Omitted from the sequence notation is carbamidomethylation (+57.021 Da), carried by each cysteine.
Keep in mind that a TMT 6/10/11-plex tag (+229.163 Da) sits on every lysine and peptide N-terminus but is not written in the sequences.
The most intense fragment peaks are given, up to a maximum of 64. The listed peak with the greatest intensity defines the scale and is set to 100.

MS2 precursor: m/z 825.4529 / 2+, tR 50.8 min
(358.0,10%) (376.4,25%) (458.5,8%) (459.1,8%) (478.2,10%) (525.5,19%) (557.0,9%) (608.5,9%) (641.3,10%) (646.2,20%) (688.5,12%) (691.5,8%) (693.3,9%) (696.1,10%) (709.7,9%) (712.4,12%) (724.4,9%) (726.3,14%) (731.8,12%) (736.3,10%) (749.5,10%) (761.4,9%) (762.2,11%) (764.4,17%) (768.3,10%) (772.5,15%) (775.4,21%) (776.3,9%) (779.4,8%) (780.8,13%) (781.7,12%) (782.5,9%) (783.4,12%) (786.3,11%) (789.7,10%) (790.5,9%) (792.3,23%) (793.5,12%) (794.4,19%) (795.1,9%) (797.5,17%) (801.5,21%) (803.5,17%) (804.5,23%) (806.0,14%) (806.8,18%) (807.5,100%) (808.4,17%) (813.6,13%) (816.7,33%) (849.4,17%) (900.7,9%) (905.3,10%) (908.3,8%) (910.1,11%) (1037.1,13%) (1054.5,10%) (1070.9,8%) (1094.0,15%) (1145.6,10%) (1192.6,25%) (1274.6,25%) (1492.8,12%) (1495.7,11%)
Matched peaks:
- 376.4: y1
- 849.4: y5
- 1192.6: y8
- 688.5: b4
- 801.5: b5
- 1145.6: b8
- 1274.6: b9
- 783.4: b5-H2O
- 816.7: precursor-H2O 2+
Sequences that fit: {"EVTELSQEEK": "confident"}
Mods: only the fixed ones | Precursor mass error: -0.8 ppm | Bonds covered: 5 of 9

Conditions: organism=Homo sapiens. For digestion, trypsin was used. MS instrument: Orbitrap Fusion Lumos | fragmentation: CID. MS2 resolution: low (0.5 m/z tolerance).